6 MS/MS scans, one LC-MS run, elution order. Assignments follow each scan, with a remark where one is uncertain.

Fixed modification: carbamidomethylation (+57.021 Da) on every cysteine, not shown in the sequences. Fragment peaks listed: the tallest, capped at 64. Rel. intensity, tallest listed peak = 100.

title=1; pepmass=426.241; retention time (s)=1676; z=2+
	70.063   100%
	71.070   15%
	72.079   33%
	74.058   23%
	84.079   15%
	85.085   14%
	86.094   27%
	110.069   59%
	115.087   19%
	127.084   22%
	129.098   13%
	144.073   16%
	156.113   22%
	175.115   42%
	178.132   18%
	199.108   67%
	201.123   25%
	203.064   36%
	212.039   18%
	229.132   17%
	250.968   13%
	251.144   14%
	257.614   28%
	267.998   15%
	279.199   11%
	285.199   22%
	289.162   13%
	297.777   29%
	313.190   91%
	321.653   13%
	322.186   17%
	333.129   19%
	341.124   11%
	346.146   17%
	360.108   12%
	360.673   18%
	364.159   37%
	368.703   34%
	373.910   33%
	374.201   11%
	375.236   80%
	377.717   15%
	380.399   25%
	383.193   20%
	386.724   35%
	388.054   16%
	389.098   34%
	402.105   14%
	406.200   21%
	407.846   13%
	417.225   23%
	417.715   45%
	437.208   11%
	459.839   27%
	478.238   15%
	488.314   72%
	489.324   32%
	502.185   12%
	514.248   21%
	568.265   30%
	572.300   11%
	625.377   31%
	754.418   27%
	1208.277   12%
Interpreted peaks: 375.236 = y3 +VTR | 488.314 = y4 +L | 625.377 = y5 +H | 313.190 = y5^2 | 754.418 = y6 +E | 377.717 = y6^2 | 364.159 = b3 +PEH | 368.703 = y6-18^2 | 346.146 = b3-18 | 199.108 = a2 | 201.123 = VT internal | 70.063 = imm. P | 72.079 = imm. V | 86.094 = imm. L/I | 110.069 = imm. H
Rank 1: PEHLVTR
Posterior probability: 90%
Other candidates: none
Mods: none
Formula: C37H62N12O11
Share of listed intensity explained: 42%
Bonds covered: 4 of 6
Source protein: Sulfatase (yidJ, I3R1T9)
Protein positions: 425-431
Organism: Haloferax mediterranei
Precursor neutral mass: 850.467 Da

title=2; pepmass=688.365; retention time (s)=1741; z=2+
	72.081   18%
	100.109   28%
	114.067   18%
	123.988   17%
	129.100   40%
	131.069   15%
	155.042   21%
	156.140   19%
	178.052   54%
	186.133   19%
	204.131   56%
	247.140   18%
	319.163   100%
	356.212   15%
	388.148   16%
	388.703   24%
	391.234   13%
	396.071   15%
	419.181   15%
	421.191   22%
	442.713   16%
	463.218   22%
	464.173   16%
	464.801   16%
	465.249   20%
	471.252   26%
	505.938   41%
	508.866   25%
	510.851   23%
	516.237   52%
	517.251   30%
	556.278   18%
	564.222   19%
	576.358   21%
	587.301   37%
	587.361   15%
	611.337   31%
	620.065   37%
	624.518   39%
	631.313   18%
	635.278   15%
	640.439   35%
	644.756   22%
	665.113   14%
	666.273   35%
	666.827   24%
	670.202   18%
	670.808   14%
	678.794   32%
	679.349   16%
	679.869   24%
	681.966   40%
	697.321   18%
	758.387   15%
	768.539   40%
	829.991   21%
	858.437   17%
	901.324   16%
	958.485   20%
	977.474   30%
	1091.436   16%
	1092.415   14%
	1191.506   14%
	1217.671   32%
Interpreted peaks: nothing assigned
Rank 1: no peptide assigned
Precursor neutral mass: 1374.715 Da

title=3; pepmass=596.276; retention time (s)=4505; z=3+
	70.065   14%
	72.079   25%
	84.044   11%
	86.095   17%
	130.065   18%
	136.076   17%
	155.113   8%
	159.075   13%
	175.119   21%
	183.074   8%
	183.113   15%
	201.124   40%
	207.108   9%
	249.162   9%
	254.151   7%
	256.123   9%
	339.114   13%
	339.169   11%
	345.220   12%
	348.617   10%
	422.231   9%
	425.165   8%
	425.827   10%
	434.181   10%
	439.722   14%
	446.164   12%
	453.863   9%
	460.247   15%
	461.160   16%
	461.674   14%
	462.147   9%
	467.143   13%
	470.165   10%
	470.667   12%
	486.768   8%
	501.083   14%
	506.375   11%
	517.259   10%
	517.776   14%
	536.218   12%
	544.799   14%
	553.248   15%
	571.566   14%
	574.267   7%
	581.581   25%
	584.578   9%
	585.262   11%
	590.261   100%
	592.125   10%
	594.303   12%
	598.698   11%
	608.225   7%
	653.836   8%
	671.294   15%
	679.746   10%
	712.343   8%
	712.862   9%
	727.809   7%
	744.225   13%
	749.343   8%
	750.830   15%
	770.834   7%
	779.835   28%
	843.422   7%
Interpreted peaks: nothing assigned
Rank 1: unidentified
Precursor neutral mass: 1785.806 Da

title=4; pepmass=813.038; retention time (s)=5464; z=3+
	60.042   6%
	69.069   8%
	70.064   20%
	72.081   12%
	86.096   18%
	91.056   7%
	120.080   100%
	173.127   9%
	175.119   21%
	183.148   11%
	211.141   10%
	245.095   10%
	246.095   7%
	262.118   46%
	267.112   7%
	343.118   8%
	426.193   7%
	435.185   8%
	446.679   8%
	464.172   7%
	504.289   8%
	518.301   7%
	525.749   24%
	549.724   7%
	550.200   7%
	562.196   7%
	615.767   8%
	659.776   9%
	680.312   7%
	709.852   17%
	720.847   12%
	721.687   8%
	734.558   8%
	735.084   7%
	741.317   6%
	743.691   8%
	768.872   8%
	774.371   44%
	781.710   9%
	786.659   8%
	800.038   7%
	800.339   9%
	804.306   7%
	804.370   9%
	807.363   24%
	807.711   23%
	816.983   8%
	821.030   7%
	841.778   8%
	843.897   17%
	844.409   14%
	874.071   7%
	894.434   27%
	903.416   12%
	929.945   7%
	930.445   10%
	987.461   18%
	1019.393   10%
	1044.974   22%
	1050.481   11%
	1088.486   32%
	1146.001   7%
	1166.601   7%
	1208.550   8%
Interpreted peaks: nothing assigned
Rank 1: unassigned
Precursor neutral mass: 2436.092 Da

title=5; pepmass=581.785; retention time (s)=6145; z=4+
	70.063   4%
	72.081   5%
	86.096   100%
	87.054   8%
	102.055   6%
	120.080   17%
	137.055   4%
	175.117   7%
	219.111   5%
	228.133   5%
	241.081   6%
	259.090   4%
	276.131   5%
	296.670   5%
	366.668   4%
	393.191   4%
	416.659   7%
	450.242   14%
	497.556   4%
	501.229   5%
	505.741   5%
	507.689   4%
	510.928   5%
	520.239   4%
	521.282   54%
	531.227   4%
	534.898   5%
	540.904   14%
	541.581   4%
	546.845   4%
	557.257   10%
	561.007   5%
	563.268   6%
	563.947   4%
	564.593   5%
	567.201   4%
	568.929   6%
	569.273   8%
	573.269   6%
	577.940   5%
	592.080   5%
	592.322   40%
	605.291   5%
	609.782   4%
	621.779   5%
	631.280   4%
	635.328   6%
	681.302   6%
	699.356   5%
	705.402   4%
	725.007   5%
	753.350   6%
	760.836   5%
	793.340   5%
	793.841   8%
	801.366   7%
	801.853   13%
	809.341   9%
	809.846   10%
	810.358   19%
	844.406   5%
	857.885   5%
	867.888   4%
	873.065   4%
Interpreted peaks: 175.117 = y1 +R | 450.242 = y3 +FQ | 521.282 = y4 +A | 592.322 = y5 +A | 296.670 = y5^2 | 705.402 = y6 +I | 635.328 = y11^2 | 699.356 = y12^2 +Q | 259.090 = b2 +EE | 753.350 = b13^2 | 810.358 = b14^2 +N | 241.081 = b2-18 | 681.302 = b6-18 | 801.366 = b14-18^2 | 801.853 = b14-17^2 | 857.885 = b15-18^2 | 102.055 = a1 | 219.111 = AF internal | 228.133 = VQ internal | 276.131 = FQ internal | 72.081 = imm. V | 86.096 = imm. L/I | 87.054 = imm. N | 120.080 = imm. F
Rank 1: EEFHGVEVQSLLDNIAAFQR with a sodium ion in place of a proton (+21.982 Da) (unlocalised)
Posterior probability: 40%
Other candidates: none
Precursor neutral mass: 2323.111 Da

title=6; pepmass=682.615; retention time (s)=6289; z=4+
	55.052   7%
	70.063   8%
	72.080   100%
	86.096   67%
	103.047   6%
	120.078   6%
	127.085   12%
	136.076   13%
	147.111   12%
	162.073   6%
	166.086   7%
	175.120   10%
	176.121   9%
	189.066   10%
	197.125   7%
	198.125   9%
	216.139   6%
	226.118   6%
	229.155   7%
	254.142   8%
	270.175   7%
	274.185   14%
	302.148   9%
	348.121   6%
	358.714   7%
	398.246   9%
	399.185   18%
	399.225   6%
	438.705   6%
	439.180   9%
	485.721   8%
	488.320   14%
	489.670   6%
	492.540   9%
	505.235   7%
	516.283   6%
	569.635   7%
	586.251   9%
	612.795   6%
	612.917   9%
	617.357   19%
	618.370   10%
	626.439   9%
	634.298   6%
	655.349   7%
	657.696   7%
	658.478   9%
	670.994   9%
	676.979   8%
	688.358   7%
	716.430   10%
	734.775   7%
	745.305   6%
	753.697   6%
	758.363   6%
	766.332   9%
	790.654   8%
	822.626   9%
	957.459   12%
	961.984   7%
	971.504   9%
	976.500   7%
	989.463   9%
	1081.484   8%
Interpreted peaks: 175.120 = y1 +R | 274.185 = y2 +V | 488.320 = y4 +TL | 617.357 = y5 +E | 716.430 = y6 +V | 358.714 = y6^2 | 189.066 = b2 +GM | 302.148 = b3 +I | 961.984 = y18-18^2 | 655.349 = b6-18 | 399.185 = PSVD internal | 70.063 = imm. P | 72.080 = imm. V | 86.096 = imm. L/I | 120.078 = imm. F
Rank 1: GMITK(+43.01)VNDFVAHGTPSVDVVETLVR
Posterior probability: 35%
Other candidates: none
Precursor neutral mass: 2726.431 Da

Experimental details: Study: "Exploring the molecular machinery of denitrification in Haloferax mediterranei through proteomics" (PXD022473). The analysed material came from Haloferax mediterranei ATCC 33500. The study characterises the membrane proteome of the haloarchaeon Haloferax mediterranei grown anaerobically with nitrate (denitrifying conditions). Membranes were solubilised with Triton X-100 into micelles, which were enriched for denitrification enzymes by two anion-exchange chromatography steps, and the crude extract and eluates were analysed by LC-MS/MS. Recorded for this sample: strain: R-4 (ATCC 33500); material: membrane fraction (detergent micelles); genotype: wild type; treatment: anaerobic with 50 mM nitrate (denitrifying); time: 6 days anaerobic incubation; medium: 20% salt water with 0.5% yeast extract; extract: Triton X-100 solubilised membrane proteins; method: reversed-phase peptide LC, positive ESI QTOF, Auto MS/MS. Proteins were proteolysed with trypsin. The data were collected using CID fragmentation.